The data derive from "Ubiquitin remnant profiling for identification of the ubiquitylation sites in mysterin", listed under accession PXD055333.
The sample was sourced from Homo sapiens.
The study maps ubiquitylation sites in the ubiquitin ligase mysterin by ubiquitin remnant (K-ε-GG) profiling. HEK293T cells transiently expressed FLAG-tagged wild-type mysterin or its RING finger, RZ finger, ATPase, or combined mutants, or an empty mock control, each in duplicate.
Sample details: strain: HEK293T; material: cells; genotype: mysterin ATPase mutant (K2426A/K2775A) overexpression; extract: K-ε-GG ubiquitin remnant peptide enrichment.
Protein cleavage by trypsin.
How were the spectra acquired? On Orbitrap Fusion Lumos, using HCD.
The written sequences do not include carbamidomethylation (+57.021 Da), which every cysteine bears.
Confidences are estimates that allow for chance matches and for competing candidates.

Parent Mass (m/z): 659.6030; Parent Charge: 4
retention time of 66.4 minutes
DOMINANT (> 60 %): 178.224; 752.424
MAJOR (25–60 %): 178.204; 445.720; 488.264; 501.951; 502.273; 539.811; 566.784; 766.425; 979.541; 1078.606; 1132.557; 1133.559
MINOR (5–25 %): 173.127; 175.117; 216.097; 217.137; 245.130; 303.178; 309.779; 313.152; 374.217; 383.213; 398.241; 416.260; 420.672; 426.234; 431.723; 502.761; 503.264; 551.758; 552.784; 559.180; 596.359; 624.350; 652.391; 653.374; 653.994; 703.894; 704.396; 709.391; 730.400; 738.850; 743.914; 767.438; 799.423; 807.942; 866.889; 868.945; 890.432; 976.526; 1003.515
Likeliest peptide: SK(gg)RPFCIEPTNIVNVNHVIQR
Estimated confidence: 99%
Modifications: a diglycine remnant of ubiquitin on K2
Calculated mass: 2634.3813 Da
Explained intensity: 61%
Bond coverage: 14 of 20
Measured neutral mass: 2634.383 Da
Stretches of unproven order: S1-F5, N14-V15, H17-V18
Peak labels: 175.117 = y1, 216.097 = TN internal, 245.130 = PF internal, 303.178 = y2, 313.152 = b2-NH3, 416.260 = y3, 426.234 = PTNI internal, 445.720 = b6²⁺, 501.951 = y13³⁺, 539.811 = y9²⁺, 566.784 = b8²⁺, 596.359 = y10²⁺, 652.391 = y5, 653.374 = y11²⁺, 703.894 = y12²⁺, 704.396 = y12²⁺ M+1, 730.400 = b5, 743.914 = y13-NH3²⁺, 752.424 = y13²⁺, 766.425 = y6, 807.942 = y14-H2O²⁺, 890.432 = b6, 979.541 = y8, 1003.515 = b7, 1078.606 = y9, 1132.557 = b8, 1133.559 = b8 M+1